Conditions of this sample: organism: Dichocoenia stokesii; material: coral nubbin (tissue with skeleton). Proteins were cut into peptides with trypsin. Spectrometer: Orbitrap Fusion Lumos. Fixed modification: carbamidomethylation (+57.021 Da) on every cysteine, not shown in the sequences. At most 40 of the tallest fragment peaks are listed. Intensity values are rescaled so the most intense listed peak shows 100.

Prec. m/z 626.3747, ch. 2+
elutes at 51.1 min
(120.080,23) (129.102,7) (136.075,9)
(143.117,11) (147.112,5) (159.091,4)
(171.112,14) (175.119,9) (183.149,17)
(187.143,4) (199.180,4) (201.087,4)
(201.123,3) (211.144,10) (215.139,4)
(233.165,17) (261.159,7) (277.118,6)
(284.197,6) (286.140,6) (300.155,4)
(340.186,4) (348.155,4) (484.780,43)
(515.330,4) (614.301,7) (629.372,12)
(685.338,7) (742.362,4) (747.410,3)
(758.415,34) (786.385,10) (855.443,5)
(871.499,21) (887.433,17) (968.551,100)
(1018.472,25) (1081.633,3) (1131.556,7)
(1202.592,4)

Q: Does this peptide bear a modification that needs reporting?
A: The answer is no.

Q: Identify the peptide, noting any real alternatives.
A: GIIPLENLQVR (confidence 99%)

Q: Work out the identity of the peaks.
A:
  175.119 y1
  515.330 y4
  629.372 y5
  758.415 y6
  871.499 y7
  968.551 y8
  484.780 y8++
  1081.633 y9
  171.112 b2
  284.197 b3
  143.117 a2
  183.149 internal IP-CO
  211.144 internal IP
  340.186 internal PLE